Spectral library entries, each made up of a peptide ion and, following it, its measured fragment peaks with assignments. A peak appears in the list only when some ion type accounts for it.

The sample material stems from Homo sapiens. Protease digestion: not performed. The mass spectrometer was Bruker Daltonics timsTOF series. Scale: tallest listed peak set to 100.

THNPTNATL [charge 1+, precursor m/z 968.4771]
239.109[6] = b2
353.152[17] = b3
384.184[7] = int(PTNA)
427.195[4] = int(NPTN)
450.207[6] = b4
485.229[7] = int(PTNAT)
598.313[4] = y6-H2O
599.290[26] = y6-NH3
616.324[100] = y6
665.293[12] = b6
712.352[11] = y7-H2O
719.301[26] = b7-NH3
730.371[42] = y7
736.332[57] = b7
819.367[16] = b8-H2O
837.381[30] = b8
950.459[22] = parent-H2O
951.444[52] = parent-NH3
Estimated confidence: almost certain

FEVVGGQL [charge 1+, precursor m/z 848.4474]
249.121[11] = a2
277.113[71] = b2
342.172[37] = int(VGGQ)
356.187[10] = y4-H2O
374.195[8] = y4
376.183[100] = b3
447.253[14] = a4
456.241[11] = y5-NH3
473.265[21] = y5
475.249[36] = b4
504.275[16] = a5
532.271[13] = b5
572.329[11] = y6
589.302[8] = b6
683.381[7] = y7-H2O
699.341[12] = b7-H2O
717.351[25] = b7
Estimated confidence: almost certain

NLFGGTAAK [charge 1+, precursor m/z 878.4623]
262.112[4] = int(FGG)
289.179[4] = y3
372.221[4] = y4-H2O
375.195[12] = b3
390.228[23] = y4
432.218[9] = b4
447.251[24] = y5
471.241[6] = b5-H2O
486.255[18] = y6-H2O
489.239[4] = b5
504.271[72] = y6
562.284[7] = a6
572.277[6] = b6-H2O
573.264[15] = b6-NH3
590.301[15] = b6
633.329[35] = y7-H2O
643.319[31] = b7-H2O
651.343[100] = y7
661.329[18] = b7
714.343[8] = b8-H2O
732.366[9] = b8
764.428[30] = y8
860.459[23] = parent-H2O
861.451[51] = parent-NH3
Estimated confidence: almost certain